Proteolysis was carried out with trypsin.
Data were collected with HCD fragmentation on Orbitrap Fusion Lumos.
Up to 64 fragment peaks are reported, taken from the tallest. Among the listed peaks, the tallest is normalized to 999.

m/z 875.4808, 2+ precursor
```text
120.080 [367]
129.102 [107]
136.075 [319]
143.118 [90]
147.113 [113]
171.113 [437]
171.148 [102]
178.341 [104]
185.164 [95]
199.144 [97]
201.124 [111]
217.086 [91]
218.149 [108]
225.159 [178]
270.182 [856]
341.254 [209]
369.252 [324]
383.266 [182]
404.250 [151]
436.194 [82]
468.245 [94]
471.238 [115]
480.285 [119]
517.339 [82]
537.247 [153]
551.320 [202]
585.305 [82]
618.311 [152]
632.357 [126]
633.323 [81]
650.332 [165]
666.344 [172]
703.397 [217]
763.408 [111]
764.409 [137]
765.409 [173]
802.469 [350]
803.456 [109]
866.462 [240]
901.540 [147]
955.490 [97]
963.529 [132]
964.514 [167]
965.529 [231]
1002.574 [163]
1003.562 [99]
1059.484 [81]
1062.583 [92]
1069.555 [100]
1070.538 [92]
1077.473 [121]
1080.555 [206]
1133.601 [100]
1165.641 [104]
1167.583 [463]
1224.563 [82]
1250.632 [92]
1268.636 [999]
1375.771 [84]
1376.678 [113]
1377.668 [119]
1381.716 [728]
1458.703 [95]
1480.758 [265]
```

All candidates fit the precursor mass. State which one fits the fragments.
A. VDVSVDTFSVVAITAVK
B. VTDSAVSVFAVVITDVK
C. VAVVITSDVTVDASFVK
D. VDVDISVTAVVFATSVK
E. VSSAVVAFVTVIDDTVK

VAVVITSDVTVDASFVK, candidate C.

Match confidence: 90%
Ions assigned:
y1	147.113
y4	480.285
y5	551.320
y6	666.344
y7	765.409
y8	866.462
y9	965.529
y10	1080.555
y11	1167.583
y12	1268.636
y13	1381.716
b2	171.113
b3	270.182
b4	369.252
y1-H2O	129.102
y12-H2O	1250.632
a2	143.118
a4	341.254
int VV-CO	171.148
int VV	199.144
int VT	201.124
int AVVI	383.266
Imm-F	120.080
Looks chimeric with: SVFHFMGTSTFSEYTVVADISVAK [z=3] - y2 218.149, y4 404.250, b4 471.238, y6 632.357, y7 703.397, y8 802.469, y9 901.540, y11 1165.641